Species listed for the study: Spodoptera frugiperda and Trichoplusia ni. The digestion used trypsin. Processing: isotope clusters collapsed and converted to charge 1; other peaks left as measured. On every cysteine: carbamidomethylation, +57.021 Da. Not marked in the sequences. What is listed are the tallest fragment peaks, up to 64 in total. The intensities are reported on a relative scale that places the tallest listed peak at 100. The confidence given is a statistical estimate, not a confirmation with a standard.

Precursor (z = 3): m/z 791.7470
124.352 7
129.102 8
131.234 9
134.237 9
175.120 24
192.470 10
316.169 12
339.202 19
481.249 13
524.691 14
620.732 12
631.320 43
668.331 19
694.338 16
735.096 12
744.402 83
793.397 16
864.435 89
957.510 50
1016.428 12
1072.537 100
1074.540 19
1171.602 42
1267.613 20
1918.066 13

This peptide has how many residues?
Length: 21 residues.

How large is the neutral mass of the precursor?
That works out to 2372.219 Da: (m/z − 1.00728) × 3.

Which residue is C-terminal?
R = arginine.

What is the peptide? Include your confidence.
LQSNHNVAPLQVDNVINNIDR
Reliability: very strong, 99%

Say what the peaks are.
  175.120 y1
  339.202 int. PLQ
  481.249 b9^2
  631.320 y5
  694.338 b6
  744.402 y6
  793.397 b7
  864.435 b8
  957.510 y8
  1072.537 y9
  1171.602 y10

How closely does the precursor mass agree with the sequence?
Against the calculated m/z of 791.7472, the error is -0.2 ppm.

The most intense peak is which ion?
The peak at m/z 1072.537 is the ion y9, which here means the last 9 residues (DNVINNIDR), charge 1+.

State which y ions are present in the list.
y1, y5, y6, y8, y9 and y10.